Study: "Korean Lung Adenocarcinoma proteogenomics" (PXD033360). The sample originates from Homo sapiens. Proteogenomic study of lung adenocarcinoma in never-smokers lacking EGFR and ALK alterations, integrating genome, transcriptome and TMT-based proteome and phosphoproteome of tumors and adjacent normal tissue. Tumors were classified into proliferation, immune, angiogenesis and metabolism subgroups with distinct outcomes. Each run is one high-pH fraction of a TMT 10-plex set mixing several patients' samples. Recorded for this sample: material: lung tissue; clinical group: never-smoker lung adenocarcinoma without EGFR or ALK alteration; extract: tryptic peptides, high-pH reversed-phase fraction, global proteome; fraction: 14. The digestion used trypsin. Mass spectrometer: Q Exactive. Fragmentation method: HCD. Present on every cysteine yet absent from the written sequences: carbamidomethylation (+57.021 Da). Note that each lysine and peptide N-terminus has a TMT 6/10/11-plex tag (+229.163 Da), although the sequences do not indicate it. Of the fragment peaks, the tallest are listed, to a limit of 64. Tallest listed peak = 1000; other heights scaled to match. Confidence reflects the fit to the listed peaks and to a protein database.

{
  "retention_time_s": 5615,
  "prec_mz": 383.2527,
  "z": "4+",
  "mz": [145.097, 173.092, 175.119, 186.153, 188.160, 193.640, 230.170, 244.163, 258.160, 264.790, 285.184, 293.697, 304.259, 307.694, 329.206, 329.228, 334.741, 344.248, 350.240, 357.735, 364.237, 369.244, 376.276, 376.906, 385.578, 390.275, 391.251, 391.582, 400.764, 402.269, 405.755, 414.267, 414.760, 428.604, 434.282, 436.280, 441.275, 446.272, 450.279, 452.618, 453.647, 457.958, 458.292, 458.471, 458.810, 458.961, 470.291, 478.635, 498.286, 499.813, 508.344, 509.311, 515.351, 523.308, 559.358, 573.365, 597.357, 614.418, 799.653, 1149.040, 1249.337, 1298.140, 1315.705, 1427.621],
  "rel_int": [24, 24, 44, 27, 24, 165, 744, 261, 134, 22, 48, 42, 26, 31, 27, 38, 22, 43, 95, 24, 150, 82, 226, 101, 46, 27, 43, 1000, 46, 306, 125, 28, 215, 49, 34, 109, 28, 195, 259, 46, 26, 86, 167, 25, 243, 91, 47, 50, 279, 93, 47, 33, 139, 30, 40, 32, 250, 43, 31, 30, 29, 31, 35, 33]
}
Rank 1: REVITAVRK (99%)
Monoisotopic mass: 1528.9819 Da; Bond coverage: 8 of 8; Observed mass: 1528.982 Da; Residues the ladder does not order: none
Fragment matches: whole tag = 230.17, y5++ = 402.27, b2-NH3 = 498.29, b6++ = 450.28, b3-NH3 = 597.36, y6++ = 458.81, y1 = 376.28, b5++ = 414.76, b1++ = 193.64, b4++ = 364.24, y2-NH3 = 515.35, b2++ = 258.16, b5-H2O++ = 405.76, b7++ = 499.81, y7++ = 508.34, b8+++ = 385.58, y3-NH3 = 614.42, b3++ = 307.69, b6-H2O++ = 441.28, int. TA = 173.09, int. TA-CO = 145.10